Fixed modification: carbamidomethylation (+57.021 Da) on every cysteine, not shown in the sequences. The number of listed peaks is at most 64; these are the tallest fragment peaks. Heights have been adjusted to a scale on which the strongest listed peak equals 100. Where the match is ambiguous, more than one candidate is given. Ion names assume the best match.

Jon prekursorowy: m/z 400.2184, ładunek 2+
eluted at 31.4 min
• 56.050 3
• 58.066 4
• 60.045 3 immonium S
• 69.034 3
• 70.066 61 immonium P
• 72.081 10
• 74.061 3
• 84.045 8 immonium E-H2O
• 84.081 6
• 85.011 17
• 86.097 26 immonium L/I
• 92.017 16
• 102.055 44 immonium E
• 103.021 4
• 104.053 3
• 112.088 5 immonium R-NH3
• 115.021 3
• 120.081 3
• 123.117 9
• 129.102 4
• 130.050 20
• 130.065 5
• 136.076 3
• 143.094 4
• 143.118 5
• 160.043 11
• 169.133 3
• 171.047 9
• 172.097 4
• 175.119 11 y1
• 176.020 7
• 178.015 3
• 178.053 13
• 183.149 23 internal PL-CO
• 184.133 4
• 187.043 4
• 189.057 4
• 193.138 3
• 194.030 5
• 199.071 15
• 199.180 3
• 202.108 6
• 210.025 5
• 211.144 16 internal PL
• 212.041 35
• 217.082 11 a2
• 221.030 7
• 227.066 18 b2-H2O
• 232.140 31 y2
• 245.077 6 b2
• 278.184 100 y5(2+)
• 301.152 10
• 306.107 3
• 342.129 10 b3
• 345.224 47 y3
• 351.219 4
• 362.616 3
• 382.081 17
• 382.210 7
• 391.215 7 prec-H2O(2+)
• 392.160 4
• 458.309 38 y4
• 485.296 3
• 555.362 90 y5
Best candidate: [Formyl]-SEPLIGR
Conf.: strong
Modifications: formylation on the N-terminus
Chemical formula: C34H58N10O12
Theoretical neutral mass: 798.4236 Da
Error: -1.6 ppm
Matched intensity: 64%
Backbone bonds with an ion: 5 of 6

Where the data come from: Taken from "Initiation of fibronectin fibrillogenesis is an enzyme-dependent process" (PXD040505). Taxonomy: Homo sapiens. The protease used was trypsin. The fragments were produced by HCD.